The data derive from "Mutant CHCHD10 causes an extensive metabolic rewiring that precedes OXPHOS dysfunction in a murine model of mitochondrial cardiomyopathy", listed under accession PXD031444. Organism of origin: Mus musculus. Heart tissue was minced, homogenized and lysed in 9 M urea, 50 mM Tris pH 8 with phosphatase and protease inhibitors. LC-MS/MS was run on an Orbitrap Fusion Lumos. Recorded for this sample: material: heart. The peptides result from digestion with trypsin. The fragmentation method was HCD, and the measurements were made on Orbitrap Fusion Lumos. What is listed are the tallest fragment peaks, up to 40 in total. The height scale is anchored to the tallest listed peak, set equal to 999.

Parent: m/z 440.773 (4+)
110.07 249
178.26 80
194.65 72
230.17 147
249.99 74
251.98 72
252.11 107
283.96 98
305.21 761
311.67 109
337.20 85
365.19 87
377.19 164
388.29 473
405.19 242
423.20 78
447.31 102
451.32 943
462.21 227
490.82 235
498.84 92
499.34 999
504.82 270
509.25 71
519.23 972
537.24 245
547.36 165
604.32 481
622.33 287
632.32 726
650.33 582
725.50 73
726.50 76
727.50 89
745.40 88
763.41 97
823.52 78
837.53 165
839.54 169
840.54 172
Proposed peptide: EGVHGGLINK[TMTpro]K[TMTpro] (confident, 99%)
Formula: C66[13C]14H136N18[15N]4O21
Backbone bonds with an ion: 5 of 10
Taxon: Mus musculus
Neutral mass: 1759.063 Da
Interpreted peaks:
y1	451.32
y3(2+)	499.34
b4	423.20
b6	537.24
b7	650.33
b8	763.41
y3-NH3(2+)	490.82
b4-H2O	405.19
b5-H2O	462.21
b6-H2O	519.23
b7-H2O	632.32
b8-H2O	745.40
a6	509.25
a7	622.33
internal-HGG	252.11
internal-HGGL	365.19
internal-NK[TMTpro]	547.36
Imm-H	110.07
intact tag	305.21